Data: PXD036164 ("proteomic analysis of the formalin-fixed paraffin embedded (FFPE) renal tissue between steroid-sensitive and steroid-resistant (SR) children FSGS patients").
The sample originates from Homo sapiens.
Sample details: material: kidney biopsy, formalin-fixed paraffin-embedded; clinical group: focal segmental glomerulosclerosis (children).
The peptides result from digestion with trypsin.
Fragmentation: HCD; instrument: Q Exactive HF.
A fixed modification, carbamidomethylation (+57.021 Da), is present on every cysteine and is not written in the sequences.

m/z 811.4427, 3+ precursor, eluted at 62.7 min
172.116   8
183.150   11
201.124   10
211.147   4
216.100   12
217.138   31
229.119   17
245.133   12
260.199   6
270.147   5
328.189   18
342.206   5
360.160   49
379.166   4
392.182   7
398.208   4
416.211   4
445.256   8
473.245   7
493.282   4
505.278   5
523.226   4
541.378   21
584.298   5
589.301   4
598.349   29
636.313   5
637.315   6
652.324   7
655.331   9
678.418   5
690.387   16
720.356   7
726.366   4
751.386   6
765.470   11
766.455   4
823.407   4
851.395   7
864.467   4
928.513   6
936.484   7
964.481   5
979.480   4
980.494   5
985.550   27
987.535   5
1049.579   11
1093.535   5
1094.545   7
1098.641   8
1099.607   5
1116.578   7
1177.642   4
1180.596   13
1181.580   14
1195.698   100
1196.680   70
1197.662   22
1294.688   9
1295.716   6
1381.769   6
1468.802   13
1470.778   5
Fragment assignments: 183.150 -> int. PI-28 | 201.124 -> int. IS | 211.147 -> int. PI | 216.100 -> int. SQ | 217.138 -> a2 | 229.119 -> int. LD | 245.133 -> b2 | 260.199 -> y2 | 342.206 -> int. LDL | 360.160 -> b3 | 379.166 -> int. YSQ | 392.182 -> int. DLY | 473.245 -> b4 | 493.282 -> y9^2 | 541.378 -> y5 | 598.349 -> y11^2 | 636.313 -> b5 | 678.418 -> y6 | 765.470 -> y7 | 823.407 -> a7 | 851.395 -> b7 | 928.513 -> y8 | 936.484 -> a8 | 964.481 -> b8 | 985.550 -> y9 | 1098.641 -> y10 | 1195.698 -> y11 | 1381.769 -> y13 | 1468.802 -> y14
Peptide candidates:
* MLDLYSQISSVPIGYSHPALLK (almost certain)
Mods: none
Precursor error: +9.9 ppm
Explained intensity: 58%
Cleavages seen: 15 of 21
Stretches of unproven order: M1-L2, S6-Q7, S10-V11, P18-L20, L21-K22